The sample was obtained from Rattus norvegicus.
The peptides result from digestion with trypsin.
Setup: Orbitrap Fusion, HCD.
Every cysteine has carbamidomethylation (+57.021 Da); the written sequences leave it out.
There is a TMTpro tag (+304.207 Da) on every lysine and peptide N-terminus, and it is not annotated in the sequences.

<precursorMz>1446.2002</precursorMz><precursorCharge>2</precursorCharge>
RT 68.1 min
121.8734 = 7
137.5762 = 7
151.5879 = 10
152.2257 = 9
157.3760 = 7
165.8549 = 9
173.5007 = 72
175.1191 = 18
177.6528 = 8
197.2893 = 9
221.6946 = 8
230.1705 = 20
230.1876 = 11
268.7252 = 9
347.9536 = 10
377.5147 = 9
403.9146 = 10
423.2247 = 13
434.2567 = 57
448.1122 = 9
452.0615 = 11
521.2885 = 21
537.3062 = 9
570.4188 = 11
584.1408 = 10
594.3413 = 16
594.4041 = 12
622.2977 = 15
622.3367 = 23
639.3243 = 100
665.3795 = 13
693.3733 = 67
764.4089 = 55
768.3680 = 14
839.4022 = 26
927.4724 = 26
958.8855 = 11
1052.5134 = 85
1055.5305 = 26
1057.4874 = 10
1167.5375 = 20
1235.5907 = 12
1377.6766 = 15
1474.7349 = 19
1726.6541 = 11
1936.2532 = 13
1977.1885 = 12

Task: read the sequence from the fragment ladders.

The precursor, m/z 1446.2002 with charge state 2+, has neutral mass 2890.386 Da.

The y-ion series, read from the C-terminus, with a start of 19.018 (water plus a proton):
y1 175.1191: +156.1013 = R
y? 639.3243: +464.2052 = residues not identified by this step
y? 768.3680: +129.0437 = E
y? 839.4022: +71.0342 = A
y? 1052.5134: +213.1112 = maybe G + R, or N + V; order not shown
y? 1167.5375: +115.0241 = D
y? 1377.6766: +210.1391 = maybe L/I + P; order not shown
y? 1474.7349: +97.0583 = P
Last y ion to MH+: 1416.66 = residues not identified by this step

b series (read from the N-terminus; start 1.007, a proton):
b1 434.2567: +433.2494 = E with the terminal +304.21
b2 521.2885: +87.0318 = S
b3 622.3367: +101.0482 = T
b4 693.3733: +71.0366 = A
b5 764.4089: +71.0356 = A
b6 927.4724: +163.0635 = Y
b7 1055.5305: +128.0581 = Q

Across the two ladders, b 1055.5305 to the complement of y 1474.7349: 362.13 = residues not identified by this step

Reading, N- to C-terminus: ESTAAYQ<362.13>P<210.1391>D<213.1112>AE<464.2052>R (unresolved stretches are given as masses).

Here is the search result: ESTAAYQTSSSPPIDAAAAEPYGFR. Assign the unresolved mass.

TSSS weighs 362.144, for the gap of 362.13.
PI weighs 210.137, for the gap of 210.1391.
AAA weighs 213.111, for the gap of 213.1112.
PYGF weighs 464.206, for the gap of 464.2052.
Calculated mass 2890.395 Da; observed 2890.386 Da.

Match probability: 99%
Peak labels:
y1 175.1191
y5 639.3243
y6 768.3680
y7 839.4022
y10 1052.5134
y11 1167.5375
y13 1377.6766
y14 1474.7349
b1 434.2567
b2 521.2885
b3 622.3367
b4 693.3733
b5 764.4089
b6 927.4724
b7 1055.5305
y5-NH3 622.2977
a3 594.3413
a4 665.3795
int PPID 423.2247